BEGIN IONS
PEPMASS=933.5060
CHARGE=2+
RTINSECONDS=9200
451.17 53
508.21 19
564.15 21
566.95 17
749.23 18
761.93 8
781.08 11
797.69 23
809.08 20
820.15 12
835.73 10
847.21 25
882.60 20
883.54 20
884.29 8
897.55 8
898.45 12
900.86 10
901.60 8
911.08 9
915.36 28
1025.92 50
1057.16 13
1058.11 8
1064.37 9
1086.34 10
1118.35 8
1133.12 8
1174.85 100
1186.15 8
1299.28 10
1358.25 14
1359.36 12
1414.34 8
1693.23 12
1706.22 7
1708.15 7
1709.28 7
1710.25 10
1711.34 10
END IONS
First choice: [TMTpro]-FDLTYIGEDGK[TMTpro]
Confidence: secure, 99%
Other candidates: -
Modifications: a TMTpro tag on the N-terminus and a TMTpro tag on K11
Chemical formula: C73[13C]14H134N14[15N]4O26
Theoretical neutral mass: 1865.0068 Da
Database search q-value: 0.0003
Neutral mass: 1864.997 Da
Residues the ladder does not order: Y5-I6, G7-D9
Annotated peaks:
- 451.17: y1
- 508.21: y2
- 566.95: b2
- 781.08: b4
- 809.08: y5
- 1057.16: b6
- 1058.11: b6 13C
- 1086.34: a7
- 1186.15: y8
- 1299.28: y9
- 1358.25: b9
- 1359.36: b9 13C
- 1414.34: y10

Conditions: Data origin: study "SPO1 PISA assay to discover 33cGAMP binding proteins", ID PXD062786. The sample was prepared from Bacillus phage SPO1. Recorded for this sample: material: phage-infected cell lysate; extract: soluble protein after heat treatment (PISA); multiplexed conditions: buffer control, 3′3′-cGAMP 200 µM, 3′3′-cGG 200 µM; heat gradient 48–58 °C. Enzymatic digestion was performed using trypsin. Acquired on Orbitrap Eclipse with CID. Fragments were measured at unit resolution, so match them within 0.5 m/z.